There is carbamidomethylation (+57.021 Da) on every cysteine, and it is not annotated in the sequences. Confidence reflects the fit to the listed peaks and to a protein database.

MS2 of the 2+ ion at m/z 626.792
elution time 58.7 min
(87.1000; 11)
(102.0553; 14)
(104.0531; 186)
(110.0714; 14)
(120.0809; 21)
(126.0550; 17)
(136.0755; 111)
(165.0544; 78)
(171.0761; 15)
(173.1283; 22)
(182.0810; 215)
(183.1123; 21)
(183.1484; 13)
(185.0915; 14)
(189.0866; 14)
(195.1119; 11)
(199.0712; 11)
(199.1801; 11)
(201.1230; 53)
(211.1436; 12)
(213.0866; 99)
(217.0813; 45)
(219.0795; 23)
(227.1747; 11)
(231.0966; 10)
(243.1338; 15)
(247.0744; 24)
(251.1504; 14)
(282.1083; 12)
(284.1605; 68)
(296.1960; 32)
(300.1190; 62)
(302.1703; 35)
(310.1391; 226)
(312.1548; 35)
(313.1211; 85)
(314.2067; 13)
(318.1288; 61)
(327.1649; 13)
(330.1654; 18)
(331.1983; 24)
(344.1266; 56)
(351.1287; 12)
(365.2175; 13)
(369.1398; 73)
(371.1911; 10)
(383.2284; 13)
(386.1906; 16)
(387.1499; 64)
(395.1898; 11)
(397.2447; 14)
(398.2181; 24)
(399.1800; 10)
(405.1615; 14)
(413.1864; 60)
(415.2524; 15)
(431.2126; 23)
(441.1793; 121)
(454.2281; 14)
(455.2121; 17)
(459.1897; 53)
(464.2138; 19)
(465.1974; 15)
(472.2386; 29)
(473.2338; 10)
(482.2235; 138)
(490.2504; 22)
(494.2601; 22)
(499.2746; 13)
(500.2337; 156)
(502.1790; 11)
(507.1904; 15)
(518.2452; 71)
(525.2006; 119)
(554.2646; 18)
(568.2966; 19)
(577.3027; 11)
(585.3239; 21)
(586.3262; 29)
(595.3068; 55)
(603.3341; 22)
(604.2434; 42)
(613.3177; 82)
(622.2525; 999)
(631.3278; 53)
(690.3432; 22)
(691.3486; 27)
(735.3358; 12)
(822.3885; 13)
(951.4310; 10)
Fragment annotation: 102.0553 immonium E, 104.0531 immonium M, 136.0755 immonium Y, 171.0761 int(TS-H2O), 173.1283 a2, 182.0810 y1, 183.1123 b2-H2O, 183.1484 int(LP-CO), 185.0915 int(PD-CO), 189.0866 int(TS), 195.1119 int(PP), 199.0712 int(SE-H2O), 201.1230 b2, 211.1436 int(LP), 213.0866 int(PD), 217.0813 int(SE), 219.0795 int(DM-CO), 231.0966 int(ET), 247.0744 int(DM), 300.1190 int(SET-H2O), 302.1703 a3, 310.1391 int(PPD), 312.1548 b3-H2O, 313.1211 y2, 318.1288 int(SET), 330.1654 b3, 344.1266 int(PDM), 405.1615 int(SETS), 431.2126 b4, 441.1793 int(PPDM), 490.2504 a5, 500.2337 b5-H2O, 507.1904 y4-H2O, 518.2452 b5, 525.2006 y4, 603.3341 a6, 604.2434 y5-H2O, 613.3177 b6-H2O, 622.2525 y5, 631.3278 b6, 735.3358 y6
Leading candidate: ISETSLPPDMY
Chance of being right: 99%
Other candidates: n/a
Mods: none; Matched intensity: 72%; Backbone bonds with an ion: 8 of 10; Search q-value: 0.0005; From protein: Lumican (LUM, P51884); Residues: 316-326; Protein's organism: Homo sapiens; Order not shown by the fragments: I1-S2, P8-D9

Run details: Species: Homo sapiens. Experimental condition: material: nasal mucosa tissue; clinical group: chronic rhinosinusitis. For digestion, trypsin was used. Instrument: Q Exactive HF (fragmentation by HCD).